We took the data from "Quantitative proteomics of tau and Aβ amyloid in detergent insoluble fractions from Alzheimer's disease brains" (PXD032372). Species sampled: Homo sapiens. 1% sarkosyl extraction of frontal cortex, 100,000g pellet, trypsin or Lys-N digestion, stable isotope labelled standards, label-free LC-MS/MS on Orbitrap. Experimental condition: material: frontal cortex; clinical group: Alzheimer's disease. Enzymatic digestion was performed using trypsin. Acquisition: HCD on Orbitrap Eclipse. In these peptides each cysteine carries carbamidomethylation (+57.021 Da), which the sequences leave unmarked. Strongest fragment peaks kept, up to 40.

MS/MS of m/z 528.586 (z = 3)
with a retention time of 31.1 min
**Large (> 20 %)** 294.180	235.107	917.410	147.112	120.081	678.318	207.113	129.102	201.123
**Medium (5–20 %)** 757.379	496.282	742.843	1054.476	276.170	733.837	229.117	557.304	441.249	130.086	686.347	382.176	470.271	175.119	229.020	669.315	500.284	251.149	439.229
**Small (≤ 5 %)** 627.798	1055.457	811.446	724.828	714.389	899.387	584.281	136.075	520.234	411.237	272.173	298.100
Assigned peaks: 175.119 = y1, 272.173 = y2, 470.271 = y4, 557.304 = y5, 686.347 = y6, 757.379 = y7, 917.410 = y8, 1054.476 = y9, 584.281 = y10(2+), 627.798 = y11(2+), 678.318 = y12(2+), 742.843 = y13(2+), 229.117 = b2, 669.315 = y6-17, 733.837 = y13-18(2+), 201.123 = a2, 439.229 = internal TSLH
Putative IDs:
1. VETSLHCAESPTPR (firm)
Mods: only the fixed ones
Elemental formula: C65H106N20O24S
Theoretical neutral mass: 1582.7410 Da
Cleavages seen: 12 of 13
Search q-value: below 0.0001
Protein's organism: Homo sapiens
Precursor neutral mass: 1582.736 Da
Stretches of unproven order: P11-T12